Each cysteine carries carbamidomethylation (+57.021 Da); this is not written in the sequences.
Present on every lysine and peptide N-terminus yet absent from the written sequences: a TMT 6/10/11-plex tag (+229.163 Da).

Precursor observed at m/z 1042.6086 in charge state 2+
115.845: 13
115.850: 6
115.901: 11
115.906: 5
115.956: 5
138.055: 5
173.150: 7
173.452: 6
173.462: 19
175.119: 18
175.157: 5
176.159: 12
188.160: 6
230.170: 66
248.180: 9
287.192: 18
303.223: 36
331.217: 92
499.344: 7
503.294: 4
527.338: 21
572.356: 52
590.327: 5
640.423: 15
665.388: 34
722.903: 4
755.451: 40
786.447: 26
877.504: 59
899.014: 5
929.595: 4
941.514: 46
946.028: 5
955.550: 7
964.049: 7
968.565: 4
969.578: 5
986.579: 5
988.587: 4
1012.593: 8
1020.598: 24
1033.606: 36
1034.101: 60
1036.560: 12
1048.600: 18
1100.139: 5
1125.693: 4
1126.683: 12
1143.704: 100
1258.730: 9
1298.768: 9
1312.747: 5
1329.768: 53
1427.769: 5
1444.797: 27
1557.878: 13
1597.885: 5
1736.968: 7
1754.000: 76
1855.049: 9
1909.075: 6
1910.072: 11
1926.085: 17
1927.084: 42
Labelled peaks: y8 = 1143.704 | b1 = 331.217 | y14 = 1754.000 | tag ion = 230.170 | p-NH3^2 = 1034.101 | y14^2 = 877.504 | y10 = 1329.768 | y8^2 = 572.356 | b7 = 941.514 | b5 = 755.451 | p-H2O^2 = 1033.606 | a1 = 303.223 | y10^2 = 665.388 | y11 = 1444.797 | y7 = 786.447 | b3 = 527.338 | y1 = 175.119 | b4 = 640.423 | y12 = 1557.878 | y8-NH3 = 1126.683 | b8 = 1298.768 | y9 = 1258.730 | y14-NH3 = 1736.968 | a3 = 499.344 | b14^2 = 955.550 | y5 = 590.327 | y10-NH3 = 1312.747 | y11-NH3 = 1427.769 | b13^2 = 899.014 | y8-H2O = 1125.693 | y11^2 = 722.903 | y4 = 503.294
Rank 1: TPVIDADKPVSSQLR [secure, 99%]
PTMs: only the fixed ones
Molecular formula: C86[13C]8H160N22[15N]2O28
Precursor mass error: -0.8 ppm
Cleavages seen: 11 of 14
Organism: Homo sapiens

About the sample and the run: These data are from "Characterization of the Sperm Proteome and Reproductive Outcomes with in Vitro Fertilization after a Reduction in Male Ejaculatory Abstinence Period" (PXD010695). In terms of species, the sample is from Homo sapiens. Sample conditions: material: sperm from semen; clinical group: normal. Digestion enzyme: trypsin. Instrument used: Orbitrap Fusion. Fragmentation used: HCD.